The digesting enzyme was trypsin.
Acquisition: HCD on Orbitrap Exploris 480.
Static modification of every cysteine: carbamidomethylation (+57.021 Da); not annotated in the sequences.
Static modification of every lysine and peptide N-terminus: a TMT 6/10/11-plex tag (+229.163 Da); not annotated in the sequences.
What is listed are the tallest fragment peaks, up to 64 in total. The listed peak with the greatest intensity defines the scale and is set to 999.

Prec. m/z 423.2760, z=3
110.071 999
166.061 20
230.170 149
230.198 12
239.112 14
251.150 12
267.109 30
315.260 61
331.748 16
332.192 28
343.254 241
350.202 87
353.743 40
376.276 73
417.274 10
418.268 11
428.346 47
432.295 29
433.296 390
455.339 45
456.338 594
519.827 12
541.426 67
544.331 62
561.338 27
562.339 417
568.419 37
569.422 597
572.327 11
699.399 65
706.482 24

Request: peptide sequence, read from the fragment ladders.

The precursor at m/z 423.2760 with charge 3+ has a neutral mass of 1266.806 Da.

y ladder from the C-terminus, baseline water + proton = 19.018:
y1 376.276: +357.258 = K(+229.16)
y2 433.296: +57.020 = G
y3 562.339: +129.043 = E
y4 699.399: +137.060 = H
Step from the last y ion to MH+: 568.41 = a gap that this step does not resolve

Take a proton (1.007) as the start and read the b series from the N-terminus:
b1 343.254: +342.247 = L/I with the terminal +229.16
b2 456.338: +113.084 = L/I
b3 569.422: +113.084 = L/I
b4 706.482: +137.060 = H
From the final b ion to the whole peptide (MH+ minus water): 543.32 = a gap, perhaps K(+229.16) + W

LLLHEGK, calculated mass 1266.807 Da, is the peptide that was matched. The steps do not tell L from I, so the letters chosen there are not shown by the ladders.

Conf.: secure, 99%
Assignments: {"y1": 376.276, "y2": 433.296, "y3": 562.339, "y4": 699.399, "y4(2+)": 350.202, "b1": 343.254, "b2": 456.338, "b3": 569.422, "b4": 706.482, "b4(2+)": 353.743, "b5(2+)": 418.268, "y3-H2O": 544.331, "a1": 315.260, "a2": 428.346, "a3": 541.426, "parent-H2O(3+)": 417.274, "internal-HE-CO": 239.112, "internal-LH": 251.150, "internal-HE": 267.109, "immonium H": 110.071, "whole tag": 230.170}